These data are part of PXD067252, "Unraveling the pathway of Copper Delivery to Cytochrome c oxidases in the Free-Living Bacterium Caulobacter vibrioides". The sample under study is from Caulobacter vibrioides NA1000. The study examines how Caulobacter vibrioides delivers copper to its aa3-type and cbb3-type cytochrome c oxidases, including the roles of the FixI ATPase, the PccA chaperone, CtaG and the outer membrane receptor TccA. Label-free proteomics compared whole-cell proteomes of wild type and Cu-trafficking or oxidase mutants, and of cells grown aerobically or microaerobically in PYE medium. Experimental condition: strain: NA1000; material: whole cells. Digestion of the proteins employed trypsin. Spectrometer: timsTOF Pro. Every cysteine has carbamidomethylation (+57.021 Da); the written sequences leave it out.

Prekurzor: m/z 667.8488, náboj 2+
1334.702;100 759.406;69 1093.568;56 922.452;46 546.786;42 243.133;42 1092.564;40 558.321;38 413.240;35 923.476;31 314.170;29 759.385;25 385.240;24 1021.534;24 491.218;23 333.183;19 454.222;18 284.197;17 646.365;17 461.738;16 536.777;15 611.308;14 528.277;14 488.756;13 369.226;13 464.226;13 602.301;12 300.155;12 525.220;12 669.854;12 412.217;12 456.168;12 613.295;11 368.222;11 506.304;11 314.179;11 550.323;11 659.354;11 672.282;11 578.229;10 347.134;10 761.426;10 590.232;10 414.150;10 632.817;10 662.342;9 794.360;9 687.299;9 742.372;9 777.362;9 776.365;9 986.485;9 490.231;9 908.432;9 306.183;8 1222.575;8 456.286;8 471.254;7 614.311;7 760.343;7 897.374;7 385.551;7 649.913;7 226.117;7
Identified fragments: y5 = 558.321, y7 = 759.406, y8 = 922.452, y8^2+ = 461.738, y9 = 1021.534, y10 = 1092.564, y10^2+ = 546.786, y11^2+ = 611.308, b2 = 243.133, b3 = 314.170, b4 = 413.240, b7 = 777.362, y6-H2O^2+ = 314.179, y7-NH3 = 742.372, y11-H2O^2+ = 602.301, b7-NH3 = 760.343, internal EAV = 300.155, internal PDKA = 412.217
Rank 1: IEAVYNSPDKAK, 0.99
Modified residues: none; Elemental formula: C59H95N15O20; Theoretical neutral mass: 1333.6878 Da; Error: -3.5 ppm; Explained intensity: 40%; From protein: Peptidyl-dipeptidase DCP (CCNA_03816, A0A0H3CG38); Observed mass: 1333.683 Da